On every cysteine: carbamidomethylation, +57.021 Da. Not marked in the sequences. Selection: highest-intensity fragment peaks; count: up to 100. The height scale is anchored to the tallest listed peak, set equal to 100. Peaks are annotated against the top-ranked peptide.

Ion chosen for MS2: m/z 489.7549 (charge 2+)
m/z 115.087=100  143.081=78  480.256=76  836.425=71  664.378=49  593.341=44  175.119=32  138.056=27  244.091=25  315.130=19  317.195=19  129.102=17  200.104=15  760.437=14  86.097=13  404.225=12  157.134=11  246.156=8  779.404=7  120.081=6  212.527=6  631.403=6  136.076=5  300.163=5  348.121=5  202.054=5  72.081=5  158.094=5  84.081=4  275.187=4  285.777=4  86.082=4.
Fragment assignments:
  175.12 y1+ +R
  246.16 y2+ +A
  317.20 y3+ +A
  480.26 y4+ +Y
  593.34 y5+ +L
  664.38 y6+ +A
  779.40 y7+ +D
  836.43 y8+ +G
  143.08 b2+ +AA
  200.10 b3+ +G
  315.13 b4+ +D
  158.09 y1-NH3+
  115.09 a2+
  244.09 int AGD
  86.10 immonium L/I
  136.08 immonium Y
Proposed peptide: AAGDALYAAR, secure
Mods: none; Elemental formula: C42H67N13O14; Monoisotopic mass: 977.4930 Da; Precursor mass error: +2.2 ppm; Explained intensity: 81%; Bond coverage: 8 of 9; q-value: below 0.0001; Observed mass: 977.495 Da; Residues whose order the peaks leave open: none

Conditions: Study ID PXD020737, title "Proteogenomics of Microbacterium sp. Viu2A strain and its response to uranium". This sample is of Microbacterium sp. origin. Sample conditions: strain: Viu2A. The protein sample was treated with trypsin for digestion. Recorded on Q Exactive HF.